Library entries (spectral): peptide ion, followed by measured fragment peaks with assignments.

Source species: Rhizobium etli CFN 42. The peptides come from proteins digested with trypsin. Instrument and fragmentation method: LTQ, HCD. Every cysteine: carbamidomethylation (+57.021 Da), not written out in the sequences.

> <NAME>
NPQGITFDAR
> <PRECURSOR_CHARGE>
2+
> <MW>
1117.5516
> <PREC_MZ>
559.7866
idx;M/Z;Abund;label
1;110.072;0.185;
2;129.111;0.376;
3;136.076;0.087;
4;153.103;0.071;
5;171.114;0.347;
6;175.120;0.526;y(1)
7;178.256;0.087;
8;178.266;0.343;
9;184.109;0.114;a(2)
10;187.145;0.069;
11;195.077;0.096;b(2)-NH3
12;199.109;0.249;
13;201.106;0.139;
14;212.104;0.067;b(2)
15;215.140;0.062;
16;226.119;0.111;
17;229.102;0.158;
18;246.157;0.725;y(2)
19;260.107;0.118;
20;264.100;0.062;
21;305.126;0.063;
22;306.110;0.128;
23;312.139;0.117;
24;323.137;0.136;b(3)-NH3
25;329.194;0.065;
26;330.150;0.102;
27;340.164;0.143;b(3)
28;347.176;0.104;
29;357.161;0.155;
30;359.213;0.062;
31;361.184;0.107;y(3)
32;380.158;0.130;b(4)-NH3
33;385.685;0.064;
34;387.198;0.180;
35;406.211;0.067;
36;445.232;0.110;y(8)-H2O 2+
37;458.209;0.133;
38;458.282;0.063;
39;474.233;0.489;
40;494.251;0.066;y(9)-NH3 2+
41;500.223;0.082;
42;502.764;0.292;y(9) 2+
43;508.254;0.179;y(4)
44;508.737;0.539;
45;542.759;0.181;
46;550.258;0.074;
47;609.302;0.565;y(5)
48;660.313;0.945;
49;688.393;0.067;
50;713.871;0.063;
51;722.388;0.164;y(6)
52;757.431;0.066;
53;759.368;0.074;
54;770.890;0.078;
55;771.345;0.110;
56;779.408;1.000;y(7)
57;788.372;0.734;
58;790.368;0.086;
59;873.469;0.074;
60;874.459;0.107;
61;890.441;0.143;y(8)-NH3
62;907.467;0.253;y(8)
63;919.413;0.624;
64;1016.462;0.070;
$$$$
Certainty: confident, 99%

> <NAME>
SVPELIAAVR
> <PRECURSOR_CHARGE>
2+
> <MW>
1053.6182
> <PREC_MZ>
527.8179
idx;M/Z;Abund;label
1;110.072;0.039;
2;120.081;0.043;
3;129.111;0.282;
4;136.076;0.019;
5;141.103;0.018;
6;157.134;0.017;internal IA-CO
7;159.093;0.019;
8;159.114;0.328;a(2)
9;169.098;0.021;b(2)-H2O
10;175.120;0.097;y(1)
11;178.263;0.119;
12;183.114;0.019;
13;185.129;0.015;internal IA
14;185.166;0.015;
15;187.109;0.084;b(2)
16;192.143;0.017;
17;197.129;0.015;internal VP
18;199.109;0.156;internal PE-CO
19;200.140;0.016;
20;201.125;0.021;
21;213.088;0.016;
22;227.104;0.352;internal PE
23;228.135;0.121;
24;229.120;0.021;
25;242.151;0.016;internal AAV
26;245.170;0.023;
27;259.222;0.017;
28;274.188;0.022;y(2)
29;284.125;0.015;
30;287.216;0.015;
31;299.209;0.033;
32;301.152;0.053;
33;327.204;0.021;
34;340.188;0.190;internal PEL
35;344.239;0.019;
36;345.226;0.059;y(3)
37;355.236;0.018;internal IAAV
38;358.254;0.044;
39;364.228;0.066;
40;412.190;0.029;
41;415.276;0.049;
42;416.263;0.234;y(4)
43;425.278;0.031;
44;425.762;0.046;y(8)-H2O 2+
45;434.768;1.000;y(8) 2+
46;439.240;0.016;
47;453.273;0.042;internal PELI
48;457.250;0.076;
49;483.339;0.015;
50;500.367;0.025;
51;559.361;0.019;
52;575.274;0.020;
53;610.797;0.046;
54;628.345;0.025;
55;630.401;0.019;
56;642.432;0.502;y(6)
57;645.413;0.026;
58;686.311;0.022;
59;727.449;0.332;
60;743.458;0.017;
61;771.475;0.255;y(7)
62;780.447;0.020;
63;840.517;0.015;
64;868.529;0.528;y(8)
$$$$
Certainty: confident, 99%